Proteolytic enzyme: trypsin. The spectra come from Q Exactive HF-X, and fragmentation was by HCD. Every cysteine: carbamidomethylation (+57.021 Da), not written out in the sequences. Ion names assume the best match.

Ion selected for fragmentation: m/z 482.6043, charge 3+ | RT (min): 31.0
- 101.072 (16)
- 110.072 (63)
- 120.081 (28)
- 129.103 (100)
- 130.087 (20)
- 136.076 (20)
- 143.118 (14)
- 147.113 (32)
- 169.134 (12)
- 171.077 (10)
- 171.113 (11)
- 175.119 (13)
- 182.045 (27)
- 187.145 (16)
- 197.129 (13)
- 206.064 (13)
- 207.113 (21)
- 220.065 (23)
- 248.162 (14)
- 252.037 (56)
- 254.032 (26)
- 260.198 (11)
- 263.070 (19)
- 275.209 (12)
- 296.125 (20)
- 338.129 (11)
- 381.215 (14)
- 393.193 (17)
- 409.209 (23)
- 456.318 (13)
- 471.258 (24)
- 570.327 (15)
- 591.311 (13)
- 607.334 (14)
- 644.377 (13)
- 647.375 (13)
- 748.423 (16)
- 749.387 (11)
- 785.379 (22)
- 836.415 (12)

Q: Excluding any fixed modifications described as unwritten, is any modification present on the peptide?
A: No, none to report.

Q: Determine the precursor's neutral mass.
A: 1444.791 Da, where the mass equals 3 times (m/z − 1.00728).

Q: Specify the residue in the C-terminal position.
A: Lysine, i.e. K.

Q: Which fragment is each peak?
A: 147.11 = y1 +K, 248.16 = y2 +T, 647.38 = y6, 748.42 = y7 +T, 471.26 = b4, 570.33 = b5 +V, 129.10 = y1-H2O, 130.09 = y1-NH3, 591.31 = b11-NH3²⁺, 101.07 = imm(Q)

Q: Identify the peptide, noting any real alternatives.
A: KNLDVQTSAQITK
Reliability: firm

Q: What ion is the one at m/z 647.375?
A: The ion y6 accounts for m/z 647.375: the last 6 residues (SAQITK), charge 1+.

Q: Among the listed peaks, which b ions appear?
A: b4 and b5.

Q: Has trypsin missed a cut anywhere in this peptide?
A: 1, after K1.